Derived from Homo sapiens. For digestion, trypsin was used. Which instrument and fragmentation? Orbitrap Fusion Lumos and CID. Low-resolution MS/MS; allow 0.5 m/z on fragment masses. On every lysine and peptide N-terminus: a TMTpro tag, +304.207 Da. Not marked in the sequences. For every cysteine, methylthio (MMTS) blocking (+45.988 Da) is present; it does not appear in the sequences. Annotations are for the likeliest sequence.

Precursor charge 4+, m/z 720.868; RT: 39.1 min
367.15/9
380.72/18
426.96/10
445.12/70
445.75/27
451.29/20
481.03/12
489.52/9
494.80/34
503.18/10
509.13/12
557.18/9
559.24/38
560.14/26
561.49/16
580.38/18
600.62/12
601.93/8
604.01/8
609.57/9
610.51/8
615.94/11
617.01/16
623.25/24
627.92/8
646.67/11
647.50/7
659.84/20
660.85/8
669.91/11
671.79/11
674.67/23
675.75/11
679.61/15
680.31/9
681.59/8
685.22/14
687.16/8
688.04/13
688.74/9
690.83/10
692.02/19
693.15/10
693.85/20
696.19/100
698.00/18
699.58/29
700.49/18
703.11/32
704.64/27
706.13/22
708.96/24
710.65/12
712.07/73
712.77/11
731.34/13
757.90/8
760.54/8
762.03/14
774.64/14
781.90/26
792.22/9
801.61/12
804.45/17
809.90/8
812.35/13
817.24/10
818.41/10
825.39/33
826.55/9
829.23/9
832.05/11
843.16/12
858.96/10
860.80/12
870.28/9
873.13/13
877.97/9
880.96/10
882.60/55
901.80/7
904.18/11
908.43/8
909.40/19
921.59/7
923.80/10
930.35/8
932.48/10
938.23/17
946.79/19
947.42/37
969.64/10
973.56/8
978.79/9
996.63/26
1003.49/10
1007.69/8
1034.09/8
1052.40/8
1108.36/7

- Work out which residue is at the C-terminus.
  Residue: lysine (K).

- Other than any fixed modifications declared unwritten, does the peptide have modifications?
  No reportable modification.

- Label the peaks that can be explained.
  y2 (580.38) | y4 (804.45) | y10 2+ (731.34) | y11 2+ (781.90) | y12 2+ (825.39) | y13 2+ (882.60) | y14 2+ (947.42) | y15 2+ (996.63) | b4 (623.25) | b5 (760.54) | b6 2+ (445.12) | b7 2+ (494.80) | b8 2+ (559.24) | b10 2+ (659.84) | y1 or a2 (451.29)

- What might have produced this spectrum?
  * SSSGHEVENSTTDTQVISHEK | firm, 99%

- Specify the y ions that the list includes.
  y2, y4, y10, y11, y12, y13, y14 and y15.

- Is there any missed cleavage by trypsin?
  None.

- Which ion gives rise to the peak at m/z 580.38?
  Ion y2 is the peak at m/z 580.38: the last 2 residues (EK), charge 1+.

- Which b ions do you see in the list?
  b4, b5, b6, b7, b8 and b10.